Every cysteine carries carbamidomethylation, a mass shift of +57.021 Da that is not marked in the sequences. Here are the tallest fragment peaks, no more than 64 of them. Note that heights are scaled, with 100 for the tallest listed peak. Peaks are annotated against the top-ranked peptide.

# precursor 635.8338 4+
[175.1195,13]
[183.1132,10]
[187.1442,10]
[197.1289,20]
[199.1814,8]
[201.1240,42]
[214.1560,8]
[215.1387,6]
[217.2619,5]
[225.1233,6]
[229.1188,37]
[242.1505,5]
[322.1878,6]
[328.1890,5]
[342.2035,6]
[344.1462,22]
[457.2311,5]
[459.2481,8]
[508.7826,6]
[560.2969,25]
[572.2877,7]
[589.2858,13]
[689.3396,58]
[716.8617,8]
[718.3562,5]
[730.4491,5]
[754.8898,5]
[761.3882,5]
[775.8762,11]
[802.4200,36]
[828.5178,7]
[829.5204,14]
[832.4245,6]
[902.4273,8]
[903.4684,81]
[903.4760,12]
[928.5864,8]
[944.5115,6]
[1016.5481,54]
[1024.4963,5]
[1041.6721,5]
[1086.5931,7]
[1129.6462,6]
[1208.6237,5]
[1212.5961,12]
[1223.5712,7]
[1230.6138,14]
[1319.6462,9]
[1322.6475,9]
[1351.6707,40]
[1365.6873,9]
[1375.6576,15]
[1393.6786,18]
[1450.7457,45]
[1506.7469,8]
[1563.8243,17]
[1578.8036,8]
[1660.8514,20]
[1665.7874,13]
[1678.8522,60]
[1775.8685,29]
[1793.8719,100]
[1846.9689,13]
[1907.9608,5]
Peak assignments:
175.1195: y1
322.1878: y2
459.2481: y3
560.2969: y4
689.3396: y5
802.4200: y6
903.4684: y7
1016.5481: y8
508.7826: y8^2
1129.6462: y9
754.8898: y12^2
1846.9689: y16
242.1505: b2
225.1233: b2-NH3
902.4273: b9-NH3
572.2877: b11-H2O^2
1230.6138: b12-H2O
1393.6786: b13-H2O
1506.7469: b14-H2O
214.1560: a2
342.2035: internal-LEV
Likeliest peptide: QLEVSHPGAIESYLLTIETHFR (secure, 99%)
Modified residues: none
Elemental formula: C115H178N30O35
Calculated monoisotopic mass: 2539.3071 Da
Error: -0.4 ppm
Cleavages seen: 12 of 21
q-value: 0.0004
From protein: Complement C3a, tandem duplicate 6 (c3a.6, A0A0R4IMB2)
Taxon: Danio rerio
Neutral mass: 2539.306 Da

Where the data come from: The sample was sourced from Danio rerio. Sample conditions: material: regenerating mandible tissue. The protease here was trypsin. Spectrometer: Q Exactive HF. The software merged each recognised isotope cluster into one peak at charge 1.